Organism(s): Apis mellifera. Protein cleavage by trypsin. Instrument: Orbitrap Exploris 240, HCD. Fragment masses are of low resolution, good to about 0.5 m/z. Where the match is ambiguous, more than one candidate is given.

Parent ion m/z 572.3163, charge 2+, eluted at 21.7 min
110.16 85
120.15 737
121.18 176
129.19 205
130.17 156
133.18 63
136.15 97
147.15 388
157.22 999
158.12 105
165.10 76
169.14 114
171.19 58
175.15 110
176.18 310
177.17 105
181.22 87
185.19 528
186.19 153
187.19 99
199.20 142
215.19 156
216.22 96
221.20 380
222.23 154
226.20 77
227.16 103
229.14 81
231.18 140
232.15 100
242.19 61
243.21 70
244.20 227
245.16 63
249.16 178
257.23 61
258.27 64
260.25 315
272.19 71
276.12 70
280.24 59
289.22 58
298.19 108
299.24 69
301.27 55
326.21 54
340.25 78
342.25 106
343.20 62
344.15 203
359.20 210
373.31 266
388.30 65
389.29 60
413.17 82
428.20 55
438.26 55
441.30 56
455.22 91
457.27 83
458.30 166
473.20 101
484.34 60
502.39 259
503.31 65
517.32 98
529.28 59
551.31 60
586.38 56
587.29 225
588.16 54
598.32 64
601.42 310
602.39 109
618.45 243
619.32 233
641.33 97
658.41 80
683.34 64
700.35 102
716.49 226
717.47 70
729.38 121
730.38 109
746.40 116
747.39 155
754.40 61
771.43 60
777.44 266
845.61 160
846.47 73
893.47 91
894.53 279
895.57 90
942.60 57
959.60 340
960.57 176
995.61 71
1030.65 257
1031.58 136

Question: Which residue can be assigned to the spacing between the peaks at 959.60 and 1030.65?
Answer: The spacing comes out at 71.05. That corresponds to alanine (A), residue mass 71.04.

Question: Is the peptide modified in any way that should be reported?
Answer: None to report.

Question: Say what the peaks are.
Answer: [(129.19, "y1-18"), (147.15, "y1"), (157.22, "a2"), (185.19, "b2"), (242.19, "y2-18"), (243.21, "y2-17"), (260.25, "y2"), (299.24, "b3"), (301.27, "y5^2+"), (373.31, "y3"), (428.20, "b4"), (484.34, "y4-18"), (502.39, "y4"), (503.31, "y4 iso1"), (601.42, "y5"), (602.39, "y5 iso1"), (716.49, "y6"), (717.47, "y6 iso1"), (754.40, "b7-17"), (771.43, "b7"), (845.61, "y7"), (846.47, "y7 iso1"), (942.60, "y8-17"), (959.60, "y8"), (960.57, "y8 iso1"), (1030.65, "y9"), (1031.58, "y9 iso1")]

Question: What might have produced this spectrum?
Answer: LANEDVEIIK (0.99)

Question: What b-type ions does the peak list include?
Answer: b2, b3, b4 and b7.

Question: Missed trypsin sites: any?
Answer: Count: 0.

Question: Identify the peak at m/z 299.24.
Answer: For m/z 299.24, the assignment is b3: the first 3 residues (LAN), charge 1+.